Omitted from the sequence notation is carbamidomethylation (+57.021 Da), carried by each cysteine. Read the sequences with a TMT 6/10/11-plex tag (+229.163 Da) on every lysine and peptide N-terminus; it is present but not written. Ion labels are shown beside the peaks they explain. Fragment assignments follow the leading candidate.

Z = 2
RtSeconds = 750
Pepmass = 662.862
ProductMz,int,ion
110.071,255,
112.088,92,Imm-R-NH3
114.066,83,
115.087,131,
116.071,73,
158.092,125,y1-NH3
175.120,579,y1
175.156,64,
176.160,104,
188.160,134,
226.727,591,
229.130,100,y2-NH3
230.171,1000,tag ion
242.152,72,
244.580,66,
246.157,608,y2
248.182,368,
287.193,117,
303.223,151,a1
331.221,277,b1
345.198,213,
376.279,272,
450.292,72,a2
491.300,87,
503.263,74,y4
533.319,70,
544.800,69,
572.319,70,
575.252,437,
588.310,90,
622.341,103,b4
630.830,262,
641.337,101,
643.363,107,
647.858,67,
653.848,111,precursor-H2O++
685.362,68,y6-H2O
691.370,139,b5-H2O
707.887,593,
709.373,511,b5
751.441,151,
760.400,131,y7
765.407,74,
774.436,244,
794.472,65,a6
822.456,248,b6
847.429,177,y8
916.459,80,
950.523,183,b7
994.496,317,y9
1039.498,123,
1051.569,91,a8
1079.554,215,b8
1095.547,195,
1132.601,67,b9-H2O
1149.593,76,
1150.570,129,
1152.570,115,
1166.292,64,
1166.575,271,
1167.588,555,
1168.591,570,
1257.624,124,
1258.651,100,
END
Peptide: TFSGSLQEAR (prob. 0.99)
Modifications: only the fixed ones
Chemical formula: C54[13C]4H94N15[15N]O19
Calculated monoisotopic mass: 1323.6986 Da
Explained intensity: 43%
Cleavages seen: 9 of 9
Precursor neutral mass: 1323.709 Da

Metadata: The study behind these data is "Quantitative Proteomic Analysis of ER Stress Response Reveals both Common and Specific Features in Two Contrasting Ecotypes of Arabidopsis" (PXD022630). Organism: Arabidopsis thaliana. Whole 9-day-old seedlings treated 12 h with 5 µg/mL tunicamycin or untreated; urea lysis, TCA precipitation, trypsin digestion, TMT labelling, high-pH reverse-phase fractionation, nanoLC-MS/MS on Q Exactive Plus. The sample: material: whole seedlings. The protease here was trypsin. Fragmentation technique: HCD.